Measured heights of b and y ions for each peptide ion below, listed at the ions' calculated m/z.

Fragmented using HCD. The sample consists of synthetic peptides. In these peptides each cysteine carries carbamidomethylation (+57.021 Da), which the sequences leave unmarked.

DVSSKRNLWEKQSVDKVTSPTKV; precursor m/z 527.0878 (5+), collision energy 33
118.0863	45	y(1)
215.1026	55	b(2)
222.6445	18	y(4)++
246.1812	59	y(2)
266.1605	5	y(5)++
302.1347	5	b(3)
347.2289	14	y(3)
430.2660	9	y(8)++
444.2816	100	y(4)
472.9401	9	y(13)+++
487.7795	14	y(9)++
491.2599	9	b(12)+++
520.2706	18	b(13)+++
531.3137	55	y(5)
580.8297	27	y(11)++
591.6357	14	b(15)+++
608.3094	23	b(10)++
632.3614	82	y(6)
634.3340	41	b(16)+++
667.3568	9	b(17)+++
672.3569	36	b(11)++
673.3628	27	b(6)
731.4298	23	y(7)
736.3862	14	b(12)++
773.4278	18	y(14)++
779.9023	45	b(13)++
829.4365	9	b(14)++
886.9500	14	b(15)++
974.5517	9	y(9)

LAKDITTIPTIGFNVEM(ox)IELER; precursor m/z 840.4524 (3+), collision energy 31
175.1190	32	y(1)
185.1284	7	b(2)
304.1616	18	y(2)
313.2234	3	b(3)
417.2456	33	y(3)
428.2504	21	b(4)
517.7630	3	y(8)++
527.8108	4	b(10)++
541.3344	26	b(5)
546.2882	43	y(4)
574.7844	4	y(9)++
612.8635	4	b(12)++
642.3821	16	b(6)
648.3187	3	y(10)++
659.3723	30	y(5)
676.8294	3	y(11)++
733.3714	9	y(12)++
743.4298	43	b(7)
806.4077	34	y(6)
832.4216	50	y(14)++
856.5139	100	b(8)
888.9637	4	y(15)++
935.4503	86	y(7)
1034.5187	36	y(8)
1054.6143	15	b(10)
1148.5616	42	y(9)
1224.7198	6	b(12)
1295.6300	17	y(10)
1352.6515	45	y(11)
1371.7882	5	b(13)
1465.7356	9	y(12)
1566.7832	4	y(13)
1663.8359	6	y(14)

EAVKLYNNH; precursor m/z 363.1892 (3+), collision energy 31
156.0768	100	y(1)
270.1197	37	y(2)
274.1166	3	y(4)++
384.1626	69	y(3)
394.7061	62	y(6)++
444.2403	12	y(7)++
479.7589	4	y(8)++
547.2260	69	y(4)
660.3100	59	y(5)
788.4050	11	y(6)

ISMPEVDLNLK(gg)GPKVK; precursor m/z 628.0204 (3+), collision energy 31
147.1128	3	y(1)
201.1234	14	b(2)
246.1812	2	y(2)
471.3289	2	y(4)
528.3504	11	y(5)
555.8533	2	y(9)++
613.3668	3	y(10)++
662.9010	9	y(11)++
727.4223	7	y(12)++
770.4883	6	y(6)
775.9487	100	y(13)++
841.4689	16	y(14)++
883.5724	3	y(7)
884.9849	15	y(15)++
997.6153	5	y(8)
1110.6993	4	y(9)
1225.7263	5	y(10)
1324.7947	3	y(11)

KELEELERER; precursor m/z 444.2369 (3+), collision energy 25
175.1190	3	y(1)
230.6350	3	y(3)++
258.1448	1	b(2)
351.6983	10	y(5)++
416.2196	6	y(6)++
480.7409	8	y(7)++
537.2829	54	y(8)++
578.7958	3	b(9)++
601.8042	100	y(9)++
629.3141	3	b(5)

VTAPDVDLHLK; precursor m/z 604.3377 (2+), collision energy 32
147.1128	6	y(1)
201.1234	16	b(2)
260.1969	7	y(2)
397.2558	15	y(3)
468.7611	100	y(8)++
504.2797	18	y(9)++
510.3398	17	y(4)
625.3668	13	y(5)
724.4352	20	y(6)
839.4622	27	y(7)
936.5149	66	y(8)
1007.5520	23	y(9)
1108.5997	7	y(10)

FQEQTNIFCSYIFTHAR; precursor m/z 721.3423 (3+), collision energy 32
175.1190	15	y(1)
192.1111	3	y(3)++
242.6350	3	y(4)++
246.1561	16	y(2)
276.1343	62	b(2)
316.1692	5	y(5)++
372.7112	5	y(6)++
383.2150	23	y(3)
405.1768	15	b(3)
454.2429	2	y(7)++
484.2627	46	y(4)
497.7589	4	y(8)++
533.2354	5	b(4)
577.7742	13	y(9)++
631.3311	100	y(5)
634.2831	5	b(5)
651.3084	21	y(10)++
707.8505	6	y(11)++
744.4152	63	y(6)
748.3260	10	b(6)
764.8719	5	y(12)++
815.3958	9	y(13)++
861.4101	19	b(7)
879.4250	3	y(14)++
907.4785	32	y(7)
943.9464	7	y(15)++
994.5105	56	y(8)
1008.4785	3	b(8)
1154.5411	65	y(9)
1255.5413	2	b(10)
1301.6095	56	y(10)
1414.6936	7	y(11)
1528.7366	6	y(12)
1629.7842	3	y(13)

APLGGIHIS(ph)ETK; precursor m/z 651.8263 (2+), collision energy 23
147.1128	33	y(1)
169.0972	40	b(2)
248.1605	71	y(2)
282.1812	43	b(3)
339.2027	15	b(4)
377.2031	23	y(3)
396.2242	13	b(5)
509.3082	50	b(6)
511.2393	16	y(9)++
544.2014	38	y(4)
567.7814	100	y(10)++
616.3077	77	y(11)++
646.3671	45	b(7)
759.4512	47	b(8)
794.3444	51	y(6)
907.4285	15	y(7)
964.4500	18	y(8)
1021.4714	69	y(9)
1055.4922	27	b(10)
1134.5554	43	y(10)

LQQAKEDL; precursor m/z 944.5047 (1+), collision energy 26
242.1499	21	b(2)
370.2085	43	b(3)
441.2456	53	b(4)
504.2664	62	y(4)
569.3406	33	b(5)
575.3035	37	y(5)
698.3832	86	b(6)
703.3621	51	y(6)
813.4101	100	b(7)
831.4207	20	y(7)

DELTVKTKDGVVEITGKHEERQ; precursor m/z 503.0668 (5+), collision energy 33
147.0764	37	y(1)
245.0768	66	b(2)
303.1775	5	y(2)
328.8334	4	y(8)+++
349.6645	30	y(5)++
358.1609	10	b(3)
366.5281	4	y(9)+++
413.7119	10	y(6)++
432.2201	16	y(3)
442.2227	29	y(7)++
459.2086	7	b(4)
492.7465	100	y(8)++
549.2885	65	y(9)++
561.2627	24	y(4)
575.6357	10	y(15)+++
609.3183	13	y(16)+++
613.8098	56	y(10)++
652.0166	10	y(17)+++
663.3441	25	y(11)++
685.0394	5	y(18)+++
698.3217	44	y(5)
707.8748	3	b(13)++
718.7220	5	y(19)+++
741.3890	4	y(13)++
798.9025	6	y(14)++
826.4166	4	y(6)
862.9500	3	y(15)++
883.4380	9	y(7)
913.4738	5	y(16)++
984.4857	8	y(8)

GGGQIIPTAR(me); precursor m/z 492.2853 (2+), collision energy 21
172.0717	2	b(3)
260.1717	3	y(2)
300.1302	20	b(4)
361.2194	1	y(3)
406.7531	4	y(7)++
413.2143	28	b(5)
435.2638	2	y(8)++
458.2722	100	y(4)
526.2984	30	b(6)
571.3562	55	y(5)
684.4403	34	y(6)

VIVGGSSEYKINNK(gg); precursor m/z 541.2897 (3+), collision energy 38
213.1598	100	b(2)
261.1557	60	y(1)
375.1987	26	y(2)
489.2416	21	y(3)
598.7990	11	y(9)++
602.3256	11	y(4)
627.3097	6	y(10)++
730.4206	17	y(5)
893.4839	27	y(6)
1022.5266	6	y(7)
1109.5586	12	y(8)
1310.6335	7	y(11)

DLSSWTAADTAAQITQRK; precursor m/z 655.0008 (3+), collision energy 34
147.1128	28	y(1)
229.1183	100	b(2)
303.2139	13	y(2)
316.1503	22	b(3)
403.1823	2	b(4)
422.7536	7	y(7)++
431.2725	15	y(3)
458.2722	5	y(8)++
508.7960	19	y(9)++
532.3202	55	y(4)
566.3094	18	y(10)++
601.8280	39	y(11)++
637.3466	65	y(12)++
645.4042	38	y(5)
687.8704	99	y(13)++
773.4628	43	y(6)
780.9101	37	y(14)++
824.4261	22	y(15)++
844.4999	60	y(7)
867.9421	41	y(16)++
915.5370	37	y(8)
1016.5847	50	y(9)
1131.6117	43	y(10)
1202.6488	44	y(11)
1273.6859	31	y(12)
1374.7335	17	y(13)